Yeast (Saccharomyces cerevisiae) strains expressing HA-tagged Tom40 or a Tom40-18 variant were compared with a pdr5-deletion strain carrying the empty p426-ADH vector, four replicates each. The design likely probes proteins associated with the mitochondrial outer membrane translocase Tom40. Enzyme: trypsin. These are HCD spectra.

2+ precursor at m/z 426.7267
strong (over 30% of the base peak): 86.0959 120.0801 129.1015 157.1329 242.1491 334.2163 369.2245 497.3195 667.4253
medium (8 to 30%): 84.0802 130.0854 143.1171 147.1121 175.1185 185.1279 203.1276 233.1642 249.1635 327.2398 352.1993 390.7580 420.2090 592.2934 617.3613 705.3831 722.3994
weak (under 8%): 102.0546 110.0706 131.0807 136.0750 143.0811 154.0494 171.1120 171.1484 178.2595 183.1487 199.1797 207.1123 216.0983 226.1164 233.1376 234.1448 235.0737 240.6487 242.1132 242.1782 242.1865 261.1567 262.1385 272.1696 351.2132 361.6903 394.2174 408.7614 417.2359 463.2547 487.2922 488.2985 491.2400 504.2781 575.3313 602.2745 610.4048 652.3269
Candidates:
1) FLTASADK, 99%
Modified residues: none | Formula: C38H61N9O13 | Theoretical neutral mass: 851.4389 Da | Order taken from the database: S5-A6
Assignments: 84.0802 (immonium K-NH3), 86.0959 (immonium L/I), 120.0801 (immonium F), 129.1015 (y1-H2O), 130.0854 (y1-NH3), 147.1121 (y1), 233.1642 (a2), 261.1567 (b2), 262.1385 (y2), 334.2163 (a3), 420.2090 (y4), 491.2400 (y5), 592.2934 (y6), 705.3831 (y7)
Likely co-fragmented peptide: AIGIKPPR, 2+, precursor 426.28. Ions: 175.1185 (y1), 185.1279 (b2), 242.1491 (b3), 272.1696 (y2), 369.2245 (y3), 497.3195 (y4), 610.4048 (y5), 667.4253 (y6)